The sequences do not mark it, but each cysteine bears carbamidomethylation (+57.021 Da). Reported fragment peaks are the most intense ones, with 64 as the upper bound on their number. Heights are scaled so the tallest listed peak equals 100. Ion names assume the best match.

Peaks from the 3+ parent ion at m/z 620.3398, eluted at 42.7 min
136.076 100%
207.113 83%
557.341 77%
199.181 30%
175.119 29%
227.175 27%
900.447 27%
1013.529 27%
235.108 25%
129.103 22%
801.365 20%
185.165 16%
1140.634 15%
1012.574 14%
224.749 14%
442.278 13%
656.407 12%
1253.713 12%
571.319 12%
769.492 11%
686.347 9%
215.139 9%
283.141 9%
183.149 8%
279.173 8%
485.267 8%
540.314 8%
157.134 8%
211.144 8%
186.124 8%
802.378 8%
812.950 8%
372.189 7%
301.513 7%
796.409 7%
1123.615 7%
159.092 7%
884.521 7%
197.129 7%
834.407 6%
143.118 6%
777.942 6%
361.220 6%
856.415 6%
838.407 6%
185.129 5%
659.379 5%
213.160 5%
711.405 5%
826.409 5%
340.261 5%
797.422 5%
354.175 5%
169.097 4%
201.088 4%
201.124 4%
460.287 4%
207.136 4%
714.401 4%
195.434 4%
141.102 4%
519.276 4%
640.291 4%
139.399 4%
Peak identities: y1 +R at 175.119, y3 +SV at 361.220, y4 +V at 460.287, y5 +P at 557.341, y5²⁺ at 279.173, y6 +V at 656.407, y7 +L at 769.492, y8 +D at 884.521, y9 +Q at 1012.574, y10 +Q at 1140.634, y11 +I at 1253.713, y15²⁺ at 812.950, b2 +AY at 235.108, y4-H2O at 442.278, y5-NH3 at 540.314, y10-NH3 at 1123.615, y13-NH3²⁺ at 711.405, a2 at 207.113, internal LV-CO at 185.165, internal GK at 186.124, internal VP at 197.129, internal LV at 213.160, internal ADGK at 372.189, Imm-Y at 136.076
Interpretation: AYADGKIQQDLVPVSVR
How sure: very high
Other candidates: none
Modifications: none | Chemical formula: C82H135N23O26 | Calculated monoisotopic mass: 1857.9949 Da | Bonds covered: 11 of 16 | Order not fixed by the main ion series: A1-Y2, A3-K6, S15-V16

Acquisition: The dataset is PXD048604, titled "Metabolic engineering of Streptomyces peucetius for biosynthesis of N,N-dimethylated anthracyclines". The material is from Streptomyces peucetius subsp. caesius. Proteins were proteolysed with trypsin. Acquisition: HCD on Q Exactive HF.